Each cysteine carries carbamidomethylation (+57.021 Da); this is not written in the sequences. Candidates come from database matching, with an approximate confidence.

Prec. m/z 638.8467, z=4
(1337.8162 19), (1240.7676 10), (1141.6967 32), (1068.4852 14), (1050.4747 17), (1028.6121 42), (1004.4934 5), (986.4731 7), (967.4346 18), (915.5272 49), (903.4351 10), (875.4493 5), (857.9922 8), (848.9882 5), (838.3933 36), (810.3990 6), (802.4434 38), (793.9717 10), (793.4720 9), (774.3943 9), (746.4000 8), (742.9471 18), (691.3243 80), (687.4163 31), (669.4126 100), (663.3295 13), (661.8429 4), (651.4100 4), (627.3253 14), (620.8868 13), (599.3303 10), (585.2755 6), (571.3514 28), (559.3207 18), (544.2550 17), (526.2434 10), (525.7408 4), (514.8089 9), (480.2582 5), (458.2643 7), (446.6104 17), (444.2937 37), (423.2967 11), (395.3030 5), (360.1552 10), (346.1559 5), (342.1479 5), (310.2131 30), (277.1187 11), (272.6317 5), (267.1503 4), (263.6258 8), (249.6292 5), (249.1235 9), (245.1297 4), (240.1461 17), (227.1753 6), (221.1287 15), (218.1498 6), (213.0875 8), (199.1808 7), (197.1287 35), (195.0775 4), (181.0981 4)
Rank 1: (+42.01)-RM(+15.99)PTFFETFPVLLLDKDGIVR
Reliability: 80%
Competing matches: none of these [20%]
Observed mass: 2551.358 Da
Ions assigned: internal PV = 197.1287 | internal LL-CO = 199.1808 | internal TF-CO = 221.1287 | internal LL = 227.1753 | internal FP = 245.1297 | internal TF = 249.1235 | b4-H2O++ = 263.6258 | b4++ = 272.6317 | internal FE = 277.1187 | internal PVL = 310.2131 | b2 = 346.1559 | internal PVLL = 423.2967 | y4 = 444.2937 | y12+++ = 446.6104 | y8++ = 458.2643 | b4-CH4SO = 480.2582 | y9++ = 514.8089 | b8-H2O++ = 525.7408 | b4-H2O = 526.2434 | b4 = 544.2550 | y5 = 559.3207 | y10++ = 571.3514 | y11++ = 620.8868 | b5-CH4SO = 627.3253 | internal PVLLLD = 651.4100 | a5 = 663.3295 | y12++ = 669.4126 | y6 = 687.4163 | b5 = 691.3243 | y13++ = 742.9471 | b6-CH4SO = 774.3943 | y14++ = 793.4720 | y14++ isotope = 793.9717 | y7 = 802.4434 | a6 = 810.3990 | b6 = 838.3933 | y15-H2O++ = 848.9882 | y15++ = 857.9922 | b7-CH4SO = 903.4351 | y8 = 915.5272 | b7 = 967.4346 | y9 = 1028.6121 | b8-H2O = 1050.4747 | b8 = 1068.4852 | y10 = 1141.6967 | y11 = 1240.7676 | y12 = 1337.8162

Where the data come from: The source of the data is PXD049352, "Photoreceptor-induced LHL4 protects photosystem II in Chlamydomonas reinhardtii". Taxonomy: Chlamydomonas reinhardtii. Protein digestion was performed with trypsin. The mass spectrometer used for acquisition was Orbitrap Exploris 480.